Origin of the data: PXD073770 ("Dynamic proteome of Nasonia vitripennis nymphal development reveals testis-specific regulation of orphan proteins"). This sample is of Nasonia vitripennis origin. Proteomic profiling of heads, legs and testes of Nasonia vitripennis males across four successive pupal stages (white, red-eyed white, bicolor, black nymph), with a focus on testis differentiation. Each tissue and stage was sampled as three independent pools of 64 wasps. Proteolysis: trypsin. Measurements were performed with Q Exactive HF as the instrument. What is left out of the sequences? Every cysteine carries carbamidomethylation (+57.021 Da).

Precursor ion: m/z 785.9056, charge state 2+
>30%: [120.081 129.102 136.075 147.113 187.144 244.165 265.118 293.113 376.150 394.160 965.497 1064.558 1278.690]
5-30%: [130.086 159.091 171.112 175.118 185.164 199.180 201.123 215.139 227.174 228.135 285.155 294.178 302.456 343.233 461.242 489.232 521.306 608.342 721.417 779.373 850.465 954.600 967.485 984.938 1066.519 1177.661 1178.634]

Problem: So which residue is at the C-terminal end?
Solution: Lysine (K).

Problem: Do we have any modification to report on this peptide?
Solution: No reportable modification.

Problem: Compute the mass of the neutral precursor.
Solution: 1569.797 Da. Working: subtract the proton mass 1.00728 from the m/z, then multiply by 2.

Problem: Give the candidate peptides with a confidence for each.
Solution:
  YETLVDELSNIFK: 99%

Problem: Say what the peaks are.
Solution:
Imm-Y 136.075
y8 965.497
y9 1064.558
a2 265.118
b2 293.113
Imm-F 120.081
b3 394.160
b3-H2O 376.150
y11 1278.690
int. TL-CO 187.144
y1-H2O 129.102
y1 147.113
int. TL 215.139
int. NI 228.135
y5 608.342
y7 850.465
y2 294.178
b4-H2O 489.232
y6 721.417
y1-NH3 130.086
y4 521.306
int. LS 201.123

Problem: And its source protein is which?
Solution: AMP deaminase (A0A7M7QWM6), residues 760 to 772; the same sequence is also encoded elsewhere (other genes: 4).